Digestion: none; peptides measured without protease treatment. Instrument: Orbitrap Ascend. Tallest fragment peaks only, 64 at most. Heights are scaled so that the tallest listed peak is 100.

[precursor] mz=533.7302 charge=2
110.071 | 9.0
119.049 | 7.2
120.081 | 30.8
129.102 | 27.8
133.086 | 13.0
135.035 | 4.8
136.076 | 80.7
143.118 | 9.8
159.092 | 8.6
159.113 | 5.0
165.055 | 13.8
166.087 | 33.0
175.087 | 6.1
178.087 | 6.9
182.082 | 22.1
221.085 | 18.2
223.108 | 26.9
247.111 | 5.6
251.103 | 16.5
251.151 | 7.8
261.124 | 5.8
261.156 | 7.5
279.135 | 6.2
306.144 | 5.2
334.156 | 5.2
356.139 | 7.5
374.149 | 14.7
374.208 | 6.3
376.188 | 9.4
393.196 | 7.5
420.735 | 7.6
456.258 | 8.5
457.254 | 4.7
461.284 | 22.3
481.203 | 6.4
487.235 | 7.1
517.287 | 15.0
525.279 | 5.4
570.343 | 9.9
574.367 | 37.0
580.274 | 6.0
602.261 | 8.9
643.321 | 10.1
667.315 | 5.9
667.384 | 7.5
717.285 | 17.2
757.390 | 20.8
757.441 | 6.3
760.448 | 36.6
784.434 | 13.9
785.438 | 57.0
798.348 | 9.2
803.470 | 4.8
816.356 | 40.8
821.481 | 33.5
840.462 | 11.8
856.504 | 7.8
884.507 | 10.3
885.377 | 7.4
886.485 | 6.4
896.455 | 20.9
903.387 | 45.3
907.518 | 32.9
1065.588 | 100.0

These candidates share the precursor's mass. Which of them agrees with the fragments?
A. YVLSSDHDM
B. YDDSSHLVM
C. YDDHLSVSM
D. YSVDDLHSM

YSVDDLHSM, labeled D. Matched b and y ion counts: 1 for A, 1 for B, 1 for C and 7 for D.

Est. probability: 0.99
Fragment assignments: {"y3": 374.149, "y4": 487.235, "y5": 602.261, "y6": 717.285, "y7": 816.356, "y8": 903.387, "b2": 251.103, "y3-H2O": 356.139, "y7-H2O": 798.348, "y8-H2O": 885.377, "a2": 223.108, "int DDLH": 481.203, "immonium H": 110.071, "immonium Y": 136.076}